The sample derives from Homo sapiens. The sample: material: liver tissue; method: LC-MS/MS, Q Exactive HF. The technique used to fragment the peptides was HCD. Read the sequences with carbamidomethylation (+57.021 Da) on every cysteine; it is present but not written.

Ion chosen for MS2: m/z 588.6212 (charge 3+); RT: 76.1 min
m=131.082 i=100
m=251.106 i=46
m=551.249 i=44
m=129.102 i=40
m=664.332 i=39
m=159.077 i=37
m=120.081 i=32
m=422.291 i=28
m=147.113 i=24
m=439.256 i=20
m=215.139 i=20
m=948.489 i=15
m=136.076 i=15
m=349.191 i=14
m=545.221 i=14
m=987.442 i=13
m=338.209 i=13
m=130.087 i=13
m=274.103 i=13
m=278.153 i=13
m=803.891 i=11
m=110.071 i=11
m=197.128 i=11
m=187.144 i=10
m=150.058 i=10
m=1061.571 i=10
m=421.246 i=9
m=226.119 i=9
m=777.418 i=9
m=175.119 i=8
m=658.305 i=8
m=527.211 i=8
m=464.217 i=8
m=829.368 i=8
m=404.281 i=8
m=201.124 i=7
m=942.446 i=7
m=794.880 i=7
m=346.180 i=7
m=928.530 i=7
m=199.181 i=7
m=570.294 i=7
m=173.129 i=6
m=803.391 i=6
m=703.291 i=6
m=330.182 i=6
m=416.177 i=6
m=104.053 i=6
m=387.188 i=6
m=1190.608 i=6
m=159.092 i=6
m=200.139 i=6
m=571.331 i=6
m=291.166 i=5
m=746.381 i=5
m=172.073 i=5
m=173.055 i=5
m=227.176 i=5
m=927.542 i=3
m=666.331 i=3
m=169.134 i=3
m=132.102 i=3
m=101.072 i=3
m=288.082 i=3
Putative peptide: SAN[Deamidated]GDKEIGNIISDAMK [almost certain]
Elemental formula: C72H122N20O29S
Theoretical neutral mass: 1762.8407 Da
Precursor error: +0.6 ppm
Intensity explained: 57%
Bonds covered: 12 of 16
Protein match: 60 kDa heat shock protein, mitochondrial (HSPD1, P10809)
Order not shown by the fragments: S1-A2, G4-K6, G9-N10
Annotated peaks:
- imm M, 104.05
- y1-H2O, 129.10
- y1-NH3, 130.09
- a2, 131.08
- y1, 147.11
- b2, 159.08
- int(GN), 172.07
- int(N[Deamidated]G), 173.06
- int(IS-CO), 173.13
- int(II-CO), 199.18
- int(IS), 201.12
- int(II), 227.18
- b3, 274.10
- y2, 278.15
- int(N[Deamidated]GD), 288.08
- y3, 349.19
- int(ISDA), 387.19
- int(N[Deamidated]GDK), 416.18
- y4, 464.22
- y5, 551.25
- y6, 664.33
- b7, 703.29
- y7, 777.42
- y15-NH3++, 794.88
- y15++, 803.39
- y15++ isotope, 803.89
- y9, 948.49
- b10, 987.44
- y10, 1061.57
- y11, 1190.61